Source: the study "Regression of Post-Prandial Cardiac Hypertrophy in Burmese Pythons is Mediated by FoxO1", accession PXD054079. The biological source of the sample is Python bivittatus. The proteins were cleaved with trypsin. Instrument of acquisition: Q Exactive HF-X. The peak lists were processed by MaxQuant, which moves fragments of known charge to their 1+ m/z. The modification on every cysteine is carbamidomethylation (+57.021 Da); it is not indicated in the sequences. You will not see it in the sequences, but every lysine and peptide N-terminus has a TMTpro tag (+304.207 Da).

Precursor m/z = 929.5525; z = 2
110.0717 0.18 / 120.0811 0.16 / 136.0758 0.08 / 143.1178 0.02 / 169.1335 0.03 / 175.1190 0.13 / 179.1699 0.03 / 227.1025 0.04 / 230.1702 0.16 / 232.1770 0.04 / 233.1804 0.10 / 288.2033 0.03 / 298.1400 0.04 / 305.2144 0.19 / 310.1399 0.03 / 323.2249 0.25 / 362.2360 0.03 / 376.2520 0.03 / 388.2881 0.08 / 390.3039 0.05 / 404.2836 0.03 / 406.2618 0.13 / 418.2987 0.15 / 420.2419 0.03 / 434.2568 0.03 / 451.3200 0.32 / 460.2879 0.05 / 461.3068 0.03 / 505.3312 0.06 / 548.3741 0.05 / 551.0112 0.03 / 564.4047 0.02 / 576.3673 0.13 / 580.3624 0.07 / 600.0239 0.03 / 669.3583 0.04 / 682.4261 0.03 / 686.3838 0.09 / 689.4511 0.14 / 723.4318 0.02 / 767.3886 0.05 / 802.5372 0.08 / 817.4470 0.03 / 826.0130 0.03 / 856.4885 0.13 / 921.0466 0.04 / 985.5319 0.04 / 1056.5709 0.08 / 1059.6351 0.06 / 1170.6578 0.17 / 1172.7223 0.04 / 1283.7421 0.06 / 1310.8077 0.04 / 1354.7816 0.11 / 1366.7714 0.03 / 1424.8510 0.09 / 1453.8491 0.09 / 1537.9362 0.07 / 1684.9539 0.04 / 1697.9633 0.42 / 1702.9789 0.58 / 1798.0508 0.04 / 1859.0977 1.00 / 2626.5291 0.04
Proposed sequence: TVAIIAEGIPEALTR, near certain, 98%
PTMs: only the fixed ones
Molecular formula: C77[13C]7H145N19[15N]2O25
Monoisotopic mass: 1857.0896 Da
Intensity explained: 23%
Backbone bonds with an ion: 11 of 14
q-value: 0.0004
Protein match: ATP-citrate synthase (ACLY, A0A9F2N4B9)
Protein positions: 593-607
Protein's organism: Python bivittatus
Neutral mass: 1857.090 Da
Peak labels:
- 175.1190: y1
- 460.2879: y4
- 686.3838: y6
- 856.4885: y8
- 985.5319: y9
- 1056.5709: y10
- 406.2618: b1
- 505.3312: b2
- 576.3673: b3
- 689.4511: b4
- 802.5372: b5
- 1059.6351: b8
- 1172.7223: b9
- 669.3583: y6-NH3
- 548.3741: a3
- 921.0466: precursor-NH3^2
- 298.1400: internal-PEA
- 305.2144: cleaved tag